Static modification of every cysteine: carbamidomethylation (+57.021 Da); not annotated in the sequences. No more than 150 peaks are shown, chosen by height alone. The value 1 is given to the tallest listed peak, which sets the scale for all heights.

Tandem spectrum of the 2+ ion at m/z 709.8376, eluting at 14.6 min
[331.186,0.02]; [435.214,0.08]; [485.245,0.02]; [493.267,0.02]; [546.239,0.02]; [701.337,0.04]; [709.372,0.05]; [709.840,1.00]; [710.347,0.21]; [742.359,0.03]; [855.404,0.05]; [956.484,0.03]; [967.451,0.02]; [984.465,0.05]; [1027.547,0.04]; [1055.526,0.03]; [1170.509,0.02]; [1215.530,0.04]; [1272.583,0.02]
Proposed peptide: RQAEEQLEACGK - very strong
Mods: only the fixed ones | Chemical formula: C56H95N19O22S | Precursor error: -0.9 ppm | Intensity explained: 85% | Cleavages seen: 6 of 11 | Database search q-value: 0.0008 | Source protein: Plasmalemma vesicle associated protein (Plvap, G3X924) | Taxon: Mus musculus | Precursor neutral mass: 1417.661 Da
Matched peaks: b4+ at 485.245; b6+ at 742.359; b8+ at 984.465; b9+ at 1055.526; b10+ at 1215.530; b11+ at 1272.583; y5-H2O+ at 546.239; b8-NH3+ at 967.451; a8+ at 956.484; precursor-NH3++ at 701.337; precursor++ at 709.840; precursor++ isotope at 710.347

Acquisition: The sample was sourced from Mus musculus. Recorded for this sample: material: kidney. The digest was prepared with trypsin. The spectra were recorded on TripleTOF 5600.